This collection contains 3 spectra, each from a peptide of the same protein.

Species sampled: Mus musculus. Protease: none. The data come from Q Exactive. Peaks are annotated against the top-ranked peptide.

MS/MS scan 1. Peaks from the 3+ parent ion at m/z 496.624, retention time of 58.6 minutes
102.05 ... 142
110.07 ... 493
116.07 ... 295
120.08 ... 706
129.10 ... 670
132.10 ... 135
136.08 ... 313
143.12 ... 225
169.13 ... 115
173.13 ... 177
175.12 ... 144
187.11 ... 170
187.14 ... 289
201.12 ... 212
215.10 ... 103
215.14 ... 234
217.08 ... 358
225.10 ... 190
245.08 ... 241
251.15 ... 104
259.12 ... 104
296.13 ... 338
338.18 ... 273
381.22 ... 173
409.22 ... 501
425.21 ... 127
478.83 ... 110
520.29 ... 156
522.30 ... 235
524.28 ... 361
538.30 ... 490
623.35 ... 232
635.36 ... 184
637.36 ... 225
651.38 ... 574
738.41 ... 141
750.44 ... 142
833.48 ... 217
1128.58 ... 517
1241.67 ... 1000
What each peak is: y1 = 116.07, y5 = 524.28, y6 = 637.36, y7 = 738.41, b2 = 201.12, b3 = 338.18, b4 = 425.21, b5 = 538.30, b6 = 651.38, b7 = 750.44, b5-18 = 520.29, b8-18 = 833.48, a2 = 173.13, int. ASH = 296.13, int. LASH = 409.22, imm. H = 110.07
Putative peptide: LSHSLLVTLASHLP (secure, 99%)

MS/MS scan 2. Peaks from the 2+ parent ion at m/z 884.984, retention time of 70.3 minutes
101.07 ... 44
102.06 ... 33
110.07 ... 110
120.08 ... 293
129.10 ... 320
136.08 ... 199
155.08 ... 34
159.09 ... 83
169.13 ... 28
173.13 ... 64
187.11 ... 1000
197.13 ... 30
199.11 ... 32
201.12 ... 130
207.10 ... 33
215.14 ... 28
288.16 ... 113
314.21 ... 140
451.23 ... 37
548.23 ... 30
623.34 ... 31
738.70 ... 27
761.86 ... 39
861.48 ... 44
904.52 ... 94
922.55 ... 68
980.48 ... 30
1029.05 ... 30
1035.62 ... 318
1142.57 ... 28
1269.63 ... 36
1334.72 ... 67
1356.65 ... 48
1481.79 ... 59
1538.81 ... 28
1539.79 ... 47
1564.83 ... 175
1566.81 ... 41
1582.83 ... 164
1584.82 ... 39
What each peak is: y2 = 187.11, y3 = 288.16, y11 = 1142.57, y13 = 1356.65, b2 = 201.12, b3 = 314.21, b9 = 922.55, b10 = 1035.62, b13 = 1334.72, b14 = 1481.79, b15 = 1582.83, b9-18 = 904.52, b15-18 = 1564.83, a2 = 173.13, int. TL-18 = 197.13, int. TP = 199.11, int. TL = 215.14, int. PSDFT = 548.23, imm. H = 110.07, imm. F = 120.08
Putative peptide: SLLVTLASHLPSDFTPA (probable, 90%)

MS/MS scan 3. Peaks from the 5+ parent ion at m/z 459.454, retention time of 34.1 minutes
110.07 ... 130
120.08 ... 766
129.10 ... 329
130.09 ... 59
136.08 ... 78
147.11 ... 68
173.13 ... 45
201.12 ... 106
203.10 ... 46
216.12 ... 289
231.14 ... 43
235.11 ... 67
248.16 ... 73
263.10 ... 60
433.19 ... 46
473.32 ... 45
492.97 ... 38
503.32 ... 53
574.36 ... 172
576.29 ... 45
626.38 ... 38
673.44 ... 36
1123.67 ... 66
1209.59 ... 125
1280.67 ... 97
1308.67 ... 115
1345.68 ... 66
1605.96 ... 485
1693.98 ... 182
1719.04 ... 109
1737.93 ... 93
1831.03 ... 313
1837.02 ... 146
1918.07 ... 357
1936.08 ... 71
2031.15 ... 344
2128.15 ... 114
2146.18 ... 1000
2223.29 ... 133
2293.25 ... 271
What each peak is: y1 = 147.11, y2 = 248.16, y5 = 503.32, y6 = 574.36, y12 = 1123.67, y13^2+ = 626.38, y18 = 1693.98, y19 = 1831.03, y20 = 1918.07, y21 = 2031.15, y22 = 2146.18, b2 = 263.10, y1-18 = 129.10, y1-17 = 130.09, y2-17 = 231.14, y22-18 = 2128.15, b12-18 = 1209.59, a2 = 235.11, parent = 2293.25, int. LS-28 = 173.13, int. LS = 201.12, imm. H = 110.07, imm. F = 120.08
Putative peptide: FDLSHGSAQVKGHGAKVAAALTK (secure, 99%)

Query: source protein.
Hemoglobin subunit alpha (HBA, P01966, Bos taurus).

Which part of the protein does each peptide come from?
FDLSHGSAQVKGHGAKVAAALTK (47-69), LSHSLLVTLASHLP (102-115), SLLVTLASHLPSDFTPA (105-121).

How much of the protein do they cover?
Of 142 residues, they cover 43 (30%).